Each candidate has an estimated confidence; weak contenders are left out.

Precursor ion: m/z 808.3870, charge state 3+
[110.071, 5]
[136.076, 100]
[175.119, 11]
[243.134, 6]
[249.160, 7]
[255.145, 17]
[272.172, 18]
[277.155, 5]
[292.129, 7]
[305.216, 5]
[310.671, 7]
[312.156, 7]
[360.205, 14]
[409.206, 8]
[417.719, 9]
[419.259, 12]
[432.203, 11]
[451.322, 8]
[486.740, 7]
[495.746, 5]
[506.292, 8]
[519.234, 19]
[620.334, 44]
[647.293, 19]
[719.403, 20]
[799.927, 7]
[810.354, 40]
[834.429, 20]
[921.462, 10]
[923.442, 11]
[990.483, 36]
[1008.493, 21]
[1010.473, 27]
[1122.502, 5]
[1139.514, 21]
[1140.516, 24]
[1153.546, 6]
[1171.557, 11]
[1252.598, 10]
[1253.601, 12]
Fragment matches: imm. Y (136.076), y1 (175.119), internal-LE (243.134), internal-YL-CO (249.160), y2-NH3 (255.145), y2 (272.172), internal-YL (277.155), internal-YQ (292.129), cleaved tag (305.216), b1 (419.259), y3 (432.203), b2 (506.292), y4 (519.234), b3 (620.334), y5 (647.293), b4 (719.403), y6 (810.354), b5 (834.429), b6 (921.462), y7 (923.442), b7-H2O (990.483), b7 (1008.493), y8 (1010.473), y9 (1139.514), y9 isotope (1140.516), b8-H2O (1153.546), b8 (1171.557), y10 (1252.598), y10 isotope (1253.601)
Leading candidate: [TMTpro]-NSNVDSSYLESLYQSC[Carbamidomethyl]PR
Probability correct: 99%
Precursor mass error: -0.2 ppm
Matched intensity: 87%
Bonds covered: 17 of 17
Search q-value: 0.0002
Protein match: Zinc finger CCCH-type antiviral protein 1 (ZC3HAV1, Q7Z2W4)
Observed mass: 2422.139 Da
Order not shown by the fragments: none

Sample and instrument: In terms of species, the sample is from Homo sapiens. The sample: material: cells. Proteolysis was carried out with trypsin. Fragmentation was done with HCD.